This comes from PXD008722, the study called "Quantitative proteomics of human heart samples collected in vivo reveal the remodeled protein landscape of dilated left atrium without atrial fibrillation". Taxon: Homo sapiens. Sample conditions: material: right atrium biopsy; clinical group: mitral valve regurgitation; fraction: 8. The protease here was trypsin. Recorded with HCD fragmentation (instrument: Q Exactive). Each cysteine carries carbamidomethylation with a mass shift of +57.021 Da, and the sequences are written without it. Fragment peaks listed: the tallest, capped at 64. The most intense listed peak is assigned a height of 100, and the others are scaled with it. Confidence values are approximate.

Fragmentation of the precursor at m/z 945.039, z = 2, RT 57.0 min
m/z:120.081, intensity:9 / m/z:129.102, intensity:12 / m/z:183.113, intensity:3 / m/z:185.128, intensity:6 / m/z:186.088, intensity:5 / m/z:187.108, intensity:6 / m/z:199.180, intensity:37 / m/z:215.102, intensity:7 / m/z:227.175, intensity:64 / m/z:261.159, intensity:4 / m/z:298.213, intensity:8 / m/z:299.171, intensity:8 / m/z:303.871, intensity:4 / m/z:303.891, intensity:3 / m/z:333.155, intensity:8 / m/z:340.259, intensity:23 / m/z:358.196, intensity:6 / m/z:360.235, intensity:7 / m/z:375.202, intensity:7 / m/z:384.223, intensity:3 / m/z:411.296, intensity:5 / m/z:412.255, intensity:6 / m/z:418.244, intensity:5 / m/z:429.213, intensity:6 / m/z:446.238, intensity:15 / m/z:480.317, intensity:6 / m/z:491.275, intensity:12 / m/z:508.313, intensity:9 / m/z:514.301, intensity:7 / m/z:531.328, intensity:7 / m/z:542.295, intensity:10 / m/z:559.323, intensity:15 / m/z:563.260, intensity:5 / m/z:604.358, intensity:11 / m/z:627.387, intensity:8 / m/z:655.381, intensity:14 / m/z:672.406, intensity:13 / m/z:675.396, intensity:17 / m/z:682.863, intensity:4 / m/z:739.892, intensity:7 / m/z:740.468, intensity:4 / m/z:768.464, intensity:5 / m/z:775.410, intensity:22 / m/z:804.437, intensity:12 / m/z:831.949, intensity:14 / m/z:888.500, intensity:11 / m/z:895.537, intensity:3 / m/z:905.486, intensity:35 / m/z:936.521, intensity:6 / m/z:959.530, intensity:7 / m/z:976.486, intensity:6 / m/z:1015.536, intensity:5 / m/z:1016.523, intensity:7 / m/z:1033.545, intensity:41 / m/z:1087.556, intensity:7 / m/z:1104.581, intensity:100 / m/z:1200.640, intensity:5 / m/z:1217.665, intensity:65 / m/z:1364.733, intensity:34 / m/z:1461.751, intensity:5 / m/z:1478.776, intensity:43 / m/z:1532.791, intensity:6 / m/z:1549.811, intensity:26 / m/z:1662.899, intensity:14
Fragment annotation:
  360.24 y3
  491.28 y4
  604.36 y5
  675.40 y6
  804.44 y7
  905.49 y8
  1033.55 y9
  1104.58 y10
  1217.67 y11
  1364.73 y12
  1478.78 y13
  739.89 y13(2+)
  1549.81 y14
  775.41 y14(2+)
  1662.90 y15
  831.95 y15(2+)
  888.50 y16(2+)
  227.18 b2
  340.26 b3
  411.30 b4
  672.41 b6
  129.10 y1-H2O
  187.11 y2-NH3
  1015.54 y9-H2O
  1016.52 y9-NH3
  1087.56 y10-NH3
  1200.64 y11-NH3
  1461.75 y13-NH3
  1532.79 y14-NH3
  508.31 b5-NH3
  655.38 b6-NH3
  768.46 b7-NH3
  199.18 a2
  936.52 parent-NH3(2+)
  185.13 internal LA
  186.09 internal AN
  261.16 internal FL
  298.21 internal LLA
  299.17 internal LAN
  333.16 internal ANF
  375.20 internal NFL
  412.26 internal LLAN
  446.24 internal LANF
  120.08 immonium F
Putative peptide: ILLANFLAQTEALMRGK
Probability: 0.99
Molecular formula: C85H145N23O23S
Calculated monoisotopic mass: 1888.0604 Da
Explained intensity: 87%
Backbone bonds with an ion: 14 of 16
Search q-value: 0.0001
Protein: Glucose-6-phosphate isomerase (GPI, P06744)
Order not shown by the fragments: R15-K17